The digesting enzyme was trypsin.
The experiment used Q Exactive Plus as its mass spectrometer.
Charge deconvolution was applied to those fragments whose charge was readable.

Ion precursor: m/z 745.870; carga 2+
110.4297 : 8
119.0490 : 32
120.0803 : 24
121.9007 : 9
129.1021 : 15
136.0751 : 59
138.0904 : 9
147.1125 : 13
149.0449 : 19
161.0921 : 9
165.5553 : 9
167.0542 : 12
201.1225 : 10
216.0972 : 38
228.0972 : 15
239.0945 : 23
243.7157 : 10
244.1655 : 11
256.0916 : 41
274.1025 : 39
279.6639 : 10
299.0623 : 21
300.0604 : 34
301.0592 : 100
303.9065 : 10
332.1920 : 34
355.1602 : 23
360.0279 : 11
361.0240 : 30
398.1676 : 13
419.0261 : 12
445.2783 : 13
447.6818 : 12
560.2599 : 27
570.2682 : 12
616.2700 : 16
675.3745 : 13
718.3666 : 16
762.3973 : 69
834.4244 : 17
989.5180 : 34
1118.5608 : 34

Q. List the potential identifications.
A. DGTVENLSETINAK - 0.99

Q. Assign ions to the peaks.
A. y7 762.40; b3-H2O 256.09; b3 274.10; y3 332.19; y10 1118.56; y9 989.52; b4-H2O 355.16; y1-H2O 129.10; y1 147.11; y4 445.28; y6 675.37; y2-NH3 201.12